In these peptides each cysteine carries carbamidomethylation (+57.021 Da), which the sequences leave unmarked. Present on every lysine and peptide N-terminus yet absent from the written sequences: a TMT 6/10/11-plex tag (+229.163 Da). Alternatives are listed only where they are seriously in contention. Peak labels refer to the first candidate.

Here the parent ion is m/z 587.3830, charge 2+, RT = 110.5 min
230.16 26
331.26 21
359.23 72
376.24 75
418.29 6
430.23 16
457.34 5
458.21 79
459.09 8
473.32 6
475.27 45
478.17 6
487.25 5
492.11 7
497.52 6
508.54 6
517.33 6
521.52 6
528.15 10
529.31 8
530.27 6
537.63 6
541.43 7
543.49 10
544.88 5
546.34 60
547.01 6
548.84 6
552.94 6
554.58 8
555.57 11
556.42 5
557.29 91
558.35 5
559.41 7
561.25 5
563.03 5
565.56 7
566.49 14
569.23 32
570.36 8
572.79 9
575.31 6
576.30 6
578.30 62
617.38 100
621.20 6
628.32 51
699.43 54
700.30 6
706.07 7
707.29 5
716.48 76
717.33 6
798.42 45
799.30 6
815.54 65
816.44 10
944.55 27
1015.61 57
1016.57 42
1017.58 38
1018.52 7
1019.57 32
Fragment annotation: y4 617.38, b3 557.29, b2 458.21, y5 716.48, y1 376.24, b1 359.23, y6 815.54, parent-H2O++ 578.30, y3 546.34, b5 699.43, b4 628.32, b6 798.42, y2 475.27, a1 331.26, a2 430.23, y6 iso1 816.44, b2 iso1 459.09, b5 iso1 700.30, b6 iso1 799.30, y5 iso1 717.33, b3 iso1 558.35, y2-H2O 457.34
Call: EVVAAVK (almost certain, 99%)
Mods: only the fixed ones
Formula: C48[13C]8H98N10[15N]2O14
Calculated mass: 1172.7535 Da
Explained intensity: 66%
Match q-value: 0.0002
Protein's organism: Rattus norvegicus
Residues the ladder does not order: none

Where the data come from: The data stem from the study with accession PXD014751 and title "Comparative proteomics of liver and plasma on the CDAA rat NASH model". organism=Rattus norvegicus. Sample conditions: strain: Han Wistar (RjHan:WI); time: 12 weeks on diet; diet: CDAA and CSAA animals mixed in one TMT plex. Proteolysis: trypsin. Fragmentation by CID; spectra measured on Orbitrap Fusion Lumos. Low-resolution MS/MS; allow 0.5 m/z on fragment masses.